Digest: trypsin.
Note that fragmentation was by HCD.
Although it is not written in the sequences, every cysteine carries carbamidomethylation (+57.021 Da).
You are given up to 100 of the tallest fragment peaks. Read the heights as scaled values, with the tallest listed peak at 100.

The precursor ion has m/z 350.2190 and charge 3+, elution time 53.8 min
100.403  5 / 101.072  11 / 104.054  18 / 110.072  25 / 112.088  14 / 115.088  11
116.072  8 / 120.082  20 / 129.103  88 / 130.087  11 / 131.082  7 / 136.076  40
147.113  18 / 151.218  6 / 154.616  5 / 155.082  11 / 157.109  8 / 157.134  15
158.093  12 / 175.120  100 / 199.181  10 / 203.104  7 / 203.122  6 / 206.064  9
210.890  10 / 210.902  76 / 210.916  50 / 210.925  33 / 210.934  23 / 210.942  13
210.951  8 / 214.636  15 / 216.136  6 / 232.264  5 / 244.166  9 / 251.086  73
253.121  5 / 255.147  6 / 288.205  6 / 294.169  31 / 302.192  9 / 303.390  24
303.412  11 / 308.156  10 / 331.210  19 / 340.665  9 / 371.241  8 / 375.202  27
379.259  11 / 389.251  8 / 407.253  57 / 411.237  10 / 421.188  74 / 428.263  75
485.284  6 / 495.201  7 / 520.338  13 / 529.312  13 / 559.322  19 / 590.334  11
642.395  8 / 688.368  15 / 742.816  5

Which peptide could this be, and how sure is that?
1. RHLLTPGVR | 99%

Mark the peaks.
175.12  y1
428.26  y4
407.25  b3
294.17  b2
110.07  Imm-H
331.21  y3
214.64  y4^2
112.09  Imm-R-NH3
520.34  b4
529.31  y5
158.09  y1-NH3
379.26  a3
411.24  y4-NH3
302.19  b5-H2O^2
157.11  y1-H2O
642.40  y6

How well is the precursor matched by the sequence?
We calculate m/z 350.2173, so the error is +4.8 ppm.